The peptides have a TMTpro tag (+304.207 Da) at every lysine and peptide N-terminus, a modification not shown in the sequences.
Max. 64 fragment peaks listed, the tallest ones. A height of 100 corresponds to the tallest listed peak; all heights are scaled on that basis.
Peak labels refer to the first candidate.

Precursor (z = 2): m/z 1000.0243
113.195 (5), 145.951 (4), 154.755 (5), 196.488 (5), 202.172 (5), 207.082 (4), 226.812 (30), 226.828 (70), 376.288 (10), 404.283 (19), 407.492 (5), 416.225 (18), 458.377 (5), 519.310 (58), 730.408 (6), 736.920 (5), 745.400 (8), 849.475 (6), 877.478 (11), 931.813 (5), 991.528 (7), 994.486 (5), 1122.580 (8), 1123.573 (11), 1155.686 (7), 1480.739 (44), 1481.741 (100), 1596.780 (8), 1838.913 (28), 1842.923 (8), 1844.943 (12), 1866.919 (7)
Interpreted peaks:
y4	416.225
y10	1122.580
y13 +PNF	1480.739
b1 +V	404.283
b2 +D	519.310
b4 +PN	730.408
b5 +F	877.478
a1	376.288
a5	849.475
Sequence: VDPNFPFAMLFPGSR (confidence 90%)
Molecular formula: C88[13C]7H140N20[15N]2O23S; Cleavages seen: 5 of 14; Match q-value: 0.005; Precursor neutral mass: 1998.034 Da

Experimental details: The sample was digested using trypsin. The peptides were measured on Orbitrap Fusion Lumos.